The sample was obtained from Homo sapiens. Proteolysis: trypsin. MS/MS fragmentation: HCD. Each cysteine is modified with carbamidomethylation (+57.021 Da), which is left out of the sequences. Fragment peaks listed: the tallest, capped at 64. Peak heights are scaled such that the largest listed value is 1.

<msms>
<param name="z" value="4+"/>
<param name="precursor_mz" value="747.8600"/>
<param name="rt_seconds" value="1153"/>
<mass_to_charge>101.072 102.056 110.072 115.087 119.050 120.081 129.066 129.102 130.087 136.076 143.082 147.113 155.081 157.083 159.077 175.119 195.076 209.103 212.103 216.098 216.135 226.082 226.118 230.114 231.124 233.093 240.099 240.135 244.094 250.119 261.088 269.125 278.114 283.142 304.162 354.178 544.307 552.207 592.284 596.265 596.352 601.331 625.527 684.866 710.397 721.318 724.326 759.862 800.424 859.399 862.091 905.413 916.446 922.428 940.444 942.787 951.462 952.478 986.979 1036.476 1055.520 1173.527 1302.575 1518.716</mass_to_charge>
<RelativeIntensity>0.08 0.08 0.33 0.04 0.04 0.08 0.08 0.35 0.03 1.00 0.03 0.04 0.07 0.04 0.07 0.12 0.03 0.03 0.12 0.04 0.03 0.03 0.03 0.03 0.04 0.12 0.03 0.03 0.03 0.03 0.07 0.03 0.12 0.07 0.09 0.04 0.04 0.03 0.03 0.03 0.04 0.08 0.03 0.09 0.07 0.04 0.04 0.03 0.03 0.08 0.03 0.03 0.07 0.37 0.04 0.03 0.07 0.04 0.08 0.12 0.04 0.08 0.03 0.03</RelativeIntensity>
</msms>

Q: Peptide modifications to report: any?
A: No modifications to list.

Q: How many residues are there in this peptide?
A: Peptide length = 25 residues.

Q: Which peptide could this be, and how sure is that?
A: YNEESQKHAALSLSKEHNPTQYEER
Certainty: 99%

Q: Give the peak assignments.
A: 101.072 imm. Q, 102.056 imm. E, 110.072 imm. H, 115.087 internal AA-CO, 136.076 imm. Y, 143.082 internal AA, 175.119 y1, 209.103 internal HA, 212.103 internal NP, 216.098 internal SQ, 216.135 internal SK, 226.082 internal NE-H2O, 230.114 internal TQ, 244.094 internal NE, 250.119 a2, 261.088 b2-NH3, 278.114 b2, 304.162 y2, 596.265 y4, 724.326 y5, 922.428 y7, 951.462 y16++, 986.979 y17++, 1036.476 y8, 1055.520 y18++, 1173.527 y9, 1302.575 y10

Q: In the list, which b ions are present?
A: b2.

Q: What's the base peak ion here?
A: The annotation at m/z 136.076 is imm. Y, which stands for the immonium ion of tyrosine.